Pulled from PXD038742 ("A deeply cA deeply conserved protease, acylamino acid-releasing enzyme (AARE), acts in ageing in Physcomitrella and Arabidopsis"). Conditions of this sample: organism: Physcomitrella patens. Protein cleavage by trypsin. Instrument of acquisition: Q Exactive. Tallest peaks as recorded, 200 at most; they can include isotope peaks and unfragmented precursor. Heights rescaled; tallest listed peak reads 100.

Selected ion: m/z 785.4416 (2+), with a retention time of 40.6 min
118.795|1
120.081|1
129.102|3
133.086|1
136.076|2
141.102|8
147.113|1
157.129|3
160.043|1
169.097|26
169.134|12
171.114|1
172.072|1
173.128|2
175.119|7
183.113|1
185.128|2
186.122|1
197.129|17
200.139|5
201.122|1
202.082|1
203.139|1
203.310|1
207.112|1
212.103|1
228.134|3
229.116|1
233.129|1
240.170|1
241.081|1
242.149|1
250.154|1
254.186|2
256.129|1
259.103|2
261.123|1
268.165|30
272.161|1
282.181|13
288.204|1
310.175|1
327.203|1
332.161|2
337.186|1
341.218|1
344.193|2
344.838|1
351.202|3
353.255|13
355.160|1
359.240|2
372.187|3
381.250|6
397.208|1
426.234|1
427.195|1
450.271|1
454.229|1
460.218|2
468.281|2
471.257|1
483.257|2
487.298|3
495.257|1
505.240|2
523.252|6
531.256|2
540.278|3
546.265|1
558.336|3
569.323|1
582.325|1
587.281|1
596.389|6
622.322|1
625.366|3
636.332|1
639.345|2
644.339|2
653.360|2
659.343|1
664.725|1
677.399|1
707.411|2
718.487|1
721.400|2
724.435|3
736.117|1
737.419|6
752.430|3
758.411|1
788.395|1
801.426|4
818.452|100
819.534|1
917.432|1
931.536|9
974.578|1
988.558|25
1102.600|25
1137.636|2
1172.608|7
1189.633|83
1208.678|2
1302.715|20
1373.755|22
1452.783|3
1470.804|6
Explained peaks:
m/z 175.12: y1
m/z 288.20: y2
m/z 359.24: y3
m/z 487.30: y4
m/z 558.34: y5
m/z 721.40: y6
m/z 818.45: y7
m/z 931.54: y8
m/z 988.56: y9
m/z 1102.60: y10
m/z 1189.63: y11
m/z 1302.72: y12
m/z 1373.76: y13
m/z 1470.80: y14
m/z 197.13: b2
m/z 268.17: b3
m/z 381.25: b4
m/z 468.28: b5
m/z 582.33: b6
m/z 639.35: b7
m/z 752.43: b8
m/z 801.43: y7-NH3
m/z 1172.61: y11-NH3
m/z 1452.78: y14-H2O
m/z 250.15: b3-H2O
m/z 450.27: b5-H2O
m/z 622.32: b7-NH3
m/z 169.13: a2
m/z 240.17: a3
m/z 353.26: a4
m/z 724.44: a8
m/z 141.10: internal PA-CO
m/z 169.10: internal PA
m/z 171.11: internal GL
m/z 172.07: internal NG
m/z 173.13: internal IS-CO
m/z 183.11: internal IS-H2O
m/z 185.13: internal AI
m/z 201.12: internal IS
m/z 202.08: internal SN
m/z 233.13: internal PY-CO
m/z 259.10: internal SNG
m/z 261.12: internal PY
m/z 272.16: internal AIS
m/z 282.18: internal PAI
m/z 332.16: internal PYA
m/z 372.19: internal ISNG
m/z 460.22: internal PYAQ
m/z 483.26: internal PAISN
m/z 531.26: internal PYAQA
m/z 540.28: internal PAISNG
m/z 644.34: internal PYAQAL
m/z 136.08: imm. Y
Peptide call: VPAISNGLPYAQALR
Posterior probability: 99%
Competing matches: none
Modifications: none
Chemical formula: C71H116N20O20
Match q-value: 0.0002
From protein: Prolyl endopeptidase (LOC112289886, A0A2K1JRJ6)
Observed mass: 1568.869 Da
Residues whose order the peaks leave open: none